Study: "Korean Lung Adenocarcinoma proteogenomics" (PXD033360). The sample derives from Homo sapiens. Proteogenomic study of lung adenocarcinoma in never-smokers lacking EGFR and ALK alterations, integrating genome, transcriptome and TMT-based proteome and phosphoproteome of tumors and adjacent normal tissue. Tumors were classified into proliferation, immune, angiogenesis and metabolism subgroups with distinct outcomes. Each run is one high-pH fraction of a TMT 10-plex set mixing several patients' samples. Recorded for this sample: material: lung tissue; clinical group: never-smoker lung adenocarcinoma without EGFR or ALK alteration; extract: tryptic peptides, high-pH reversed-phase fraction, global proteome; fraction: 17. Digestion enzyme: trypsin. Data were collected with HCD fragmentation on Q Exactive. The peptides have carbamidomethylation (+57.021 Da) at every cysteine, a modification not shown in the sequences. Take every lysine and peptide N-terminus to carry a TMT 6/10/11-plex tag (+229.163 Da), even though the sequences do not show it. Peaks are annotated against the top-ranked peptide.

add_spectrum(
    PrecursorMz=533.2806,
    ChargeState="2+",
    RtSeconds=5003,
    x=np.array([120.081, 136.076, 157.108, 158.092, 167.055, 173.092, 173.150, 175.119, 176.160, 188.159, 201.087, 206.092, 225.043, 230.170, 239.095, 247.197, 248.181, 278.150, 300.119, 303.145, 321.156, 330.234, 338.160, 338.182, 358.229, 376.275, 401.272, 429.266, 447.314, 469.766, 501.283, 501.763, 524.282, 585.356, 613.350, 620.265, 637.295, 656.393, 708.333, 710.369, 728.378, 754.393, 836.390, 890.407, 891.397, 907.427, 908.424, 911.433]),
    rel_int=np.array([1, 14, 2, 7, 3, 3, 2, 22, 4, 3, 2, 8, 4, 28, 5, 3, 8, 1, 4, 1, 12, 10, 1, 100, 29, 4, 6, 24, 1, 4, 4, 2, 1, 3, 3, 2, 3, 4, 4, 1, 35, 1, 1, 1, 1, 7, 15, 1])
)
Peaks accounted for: immonium Y = 136.076, y1-H2O = 157.108, y1-NH3 = 158.092, y1 = 175.119, whole tag = 230.170, PSD internal = 300.119, y2-NH3 = 321.156, a1 = 330.234, y2 = 338.182, b1 = 358.229, a2 = 401.272, b2 = 429.266, a4 = 585.356, b4 = 613.350, y5-NH3 = 620.265, y5 = 637.295, y6 = 708.333, b5-H2O = 710.369, b5 = 728.378
Candidates:
* QAPSDYR	95%
Mods: only the fixed ones | Monoisotopic mass: 1064.5454 Da | Cleavages seen: 5 of 6 | From protein: Galectin-3-binding protein (LGALS3BP, Q08380) | Order taken from the database: P3-S4